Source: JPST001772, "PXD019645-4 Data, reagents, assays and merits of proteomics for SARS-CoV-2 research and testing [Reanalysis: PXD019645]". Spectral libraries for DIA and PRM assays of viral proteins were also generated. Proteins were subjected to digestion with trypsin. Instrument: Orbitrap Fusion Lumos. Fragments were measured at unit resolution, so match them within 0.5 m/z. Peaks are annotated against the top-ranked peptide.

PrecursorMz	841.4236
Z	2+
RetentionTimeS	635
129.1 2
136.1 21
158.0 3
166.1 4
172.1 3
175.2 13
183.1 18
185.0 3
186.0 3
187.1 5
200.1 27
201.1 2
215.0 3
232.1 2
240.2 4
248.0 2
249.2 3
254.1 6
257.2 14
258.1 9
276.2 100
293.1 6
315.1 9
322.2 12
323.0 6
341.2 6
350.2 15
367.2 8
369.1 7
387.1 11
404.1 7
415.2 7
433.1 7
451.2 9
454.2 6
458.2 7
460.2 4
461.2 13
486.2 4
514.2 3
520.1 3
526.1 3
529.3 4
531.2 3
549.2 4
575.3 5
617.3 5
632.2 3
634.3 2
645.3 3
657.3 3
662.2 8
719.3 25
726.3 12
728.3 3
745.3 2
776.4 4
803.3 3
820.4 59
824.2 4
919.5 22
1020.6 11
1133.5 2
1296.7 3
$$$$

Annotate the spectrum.
* 175.2 = y1+ +R
* 276.2 = y2+ +T
* 575.3 = y5+ +LAD
* 719.3 = y7+ +GS
* 820.4 = y8+ +T
* 919.5 = y9+ +V
* 460.2 = y9++
* 1020.6 = y10+ +T
* 1296.7 = y12+ +YL
* 200.1 = b2+ +AQ
* 257.2 = b3+ +G
* 549.2 = b5+ +EY
* 158.0 = y1-NH3+
* 803.3 = y8-NH3+
* 451.2 = y9-H2O++
* 183.1 = b2-NH3+
* 240.2 = b3-NH3+
* 369.1 = b4-NH3+
* 531.2 = b5-H2O+
* 745.3 = b7-H2O+
* 172.1 = a2+
* 634.3 = a6+
* 662.2 = y6+ or b6+
* 136.1 = imm Y

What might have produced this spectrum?
AQGEYLTVTGSLADTR, probability 0.99

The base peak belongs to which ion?
That's y2+ at m/z 276.2, in other words the last 2 residues (TR), charge 1+.

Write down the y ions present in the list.
y1, y2, y5, y7, y8, y9, y10 and y12.

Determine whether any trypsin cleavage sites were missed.
No, none.

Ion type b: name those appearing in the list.
b2, b3 and b5.